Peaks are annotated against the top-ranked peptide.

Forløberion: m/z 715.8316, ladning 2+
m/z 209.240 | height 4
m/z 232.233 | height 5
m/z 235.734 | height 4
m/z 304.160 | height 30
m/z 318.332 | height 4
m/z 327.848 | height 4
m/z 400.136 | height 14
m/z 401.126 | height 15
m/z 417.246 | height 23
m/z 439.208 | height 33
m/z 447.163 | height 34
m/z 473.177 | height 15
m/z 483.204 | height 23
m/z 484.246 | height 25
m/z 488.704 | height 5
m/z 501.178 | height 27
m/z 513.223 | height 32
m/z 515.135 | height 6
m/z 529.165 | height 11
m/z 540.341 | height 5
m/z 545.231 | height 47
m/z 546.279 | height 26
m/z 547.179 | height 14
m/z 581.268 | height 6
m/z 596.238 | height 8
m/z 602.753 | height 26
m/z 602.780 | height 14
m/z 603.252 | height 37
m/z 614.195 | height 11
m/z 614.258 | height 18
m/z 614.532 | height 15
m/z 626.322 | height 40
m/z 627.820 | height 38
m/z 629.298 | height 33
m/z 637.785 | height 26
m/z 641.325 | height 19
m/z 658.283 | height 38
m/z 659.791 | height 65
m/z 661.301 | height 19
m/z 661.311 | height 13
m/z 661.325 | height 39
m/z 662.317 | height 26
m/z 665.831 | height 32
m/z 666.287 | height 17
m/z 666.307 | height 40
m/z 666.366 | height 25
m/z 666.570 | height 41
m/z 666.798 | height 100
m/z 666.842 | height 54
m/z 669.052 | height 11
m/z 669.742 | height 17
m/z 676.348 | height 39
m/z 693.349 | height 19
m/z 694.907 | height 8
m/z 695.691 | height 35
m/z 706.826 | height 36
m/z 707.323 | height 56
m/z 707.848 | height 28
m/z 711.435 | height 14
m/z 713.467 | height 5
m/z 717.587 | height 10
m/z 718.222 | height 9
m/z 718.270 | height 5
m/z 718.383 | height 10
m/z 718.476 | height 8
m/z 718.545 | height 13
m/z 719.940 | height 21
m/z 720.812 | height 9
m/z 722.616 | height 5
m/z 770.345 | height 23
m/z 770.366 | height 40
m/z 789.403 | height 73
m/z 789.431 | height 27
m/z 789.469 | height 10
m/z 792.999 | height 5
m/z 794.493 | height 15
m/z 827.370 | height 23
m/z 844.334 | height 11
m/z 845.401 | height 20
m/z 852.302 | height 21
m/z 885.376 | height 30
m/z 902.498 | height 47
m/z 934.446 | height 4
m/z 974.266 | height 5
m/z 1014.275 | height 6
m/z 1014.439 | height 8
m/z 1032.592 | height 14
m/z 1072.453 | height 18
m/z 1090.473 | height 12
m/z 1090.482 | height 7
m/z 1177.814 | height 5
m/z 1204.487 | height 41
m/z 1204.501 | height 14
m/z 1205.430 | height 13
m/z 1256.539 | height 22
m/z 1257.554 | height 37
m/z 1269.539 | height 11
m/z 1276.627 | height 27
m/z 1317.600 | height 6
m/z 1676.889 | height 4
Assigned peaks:
304.160: y2 +ER
417.246: y3 +I
546.279: y4 +E
661.311: y5 +D
789.403: y6 +K
902.498: y7 +L
637.785: y9^2+ +Y[+79.9663]E
666.307: y10^2+ +G
529.165: b4
770.345: b6 +LK
885.376: b7 +D
1256.539: b10 +EIE
1257.554: y9-17
666.842: prec-98^2+
706.826: prec-18^2+
707.323: prec-17^2+
614.258: Y[+79.9663]ELK internal
Hits:
1) VGY[+79.9663]ELKDEIER [99%]
Formula: C59H96N15O24P; Monoisotopic mass: 1429.6490 Da; Precursor error: -0.3 ppm; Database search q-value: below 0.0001; Source protein: U4/U6 small nuclear ribonucleoprotein Prp31 (PRPF31, Q8WWY3); Protein's organism: Homo sapiens; Order not fixed by the main ion series: Y3-E4

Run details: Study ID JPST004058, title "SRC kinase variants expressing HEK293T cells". Sample source (organism): Homo sapiens. Enzyme used for proteolysis: trypsin.